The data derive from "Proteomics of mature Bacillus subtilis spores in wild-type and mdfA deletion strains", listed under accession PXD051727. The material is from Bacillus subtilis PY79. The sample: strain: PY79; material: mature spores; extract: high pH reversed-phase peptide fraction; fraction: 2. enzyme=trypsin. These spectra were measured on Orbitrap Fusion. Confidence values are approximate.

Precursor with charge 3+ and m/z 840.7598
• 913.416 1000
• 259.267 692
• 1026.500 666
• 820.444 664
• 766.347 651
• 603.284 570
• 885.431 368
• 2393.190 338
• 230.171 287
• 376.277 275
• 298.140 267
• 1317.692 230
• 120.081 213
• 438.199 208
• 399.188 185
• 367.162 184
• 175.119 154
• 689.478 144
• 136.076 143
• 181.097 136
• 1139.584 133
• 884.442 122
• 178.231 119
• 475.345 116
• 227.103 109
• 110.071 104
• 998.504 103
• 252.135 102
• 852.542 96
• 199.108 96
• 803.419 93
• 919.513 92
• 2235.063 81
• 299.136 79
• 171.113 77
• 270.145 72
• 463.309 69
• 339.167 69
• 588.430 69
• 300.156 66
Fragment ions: y(1) +R at 175.119 | y(7) at 884.442 | b(3) +(tmt)-EED at 603.284 | b(4) +Y at 766.347 | b(5) +F at 913.416 | b(6) +L at 1026.500 | b(7) +I at 1139.584 | y(7)-CH4SO at 820.444 | y(8)-CH4SO at 919.513 | y(12)-CH4SO at 1317.692 | a(6) at 998.504 | internal PT-CO at 171.113 | internal PT-H2O at 181.097 | internal PT at 199.108 | internal PTA-H2O at 252.135 | internal PTA at 270.145 | internal AEV at 300.156 | internal PTAE at 399.188 | imm H at 110.071 | imm F at 120.081 | imm Y at 136.076 | intact tag at 230.171
Match: (tmt)-EEDYFLIPTAEVPITNM(ox)HR, probability 0.90
Mods: a TMT 6/10/11-plex tag on the N-terminus and oxidation on M17; Mass error: +0.3 ppm; Share of listed intensity explained: 63%; Source protein: Serine--tRNA ligase (serS, P37464); Protein positions: 223-241; Organism: Bacillus subtilis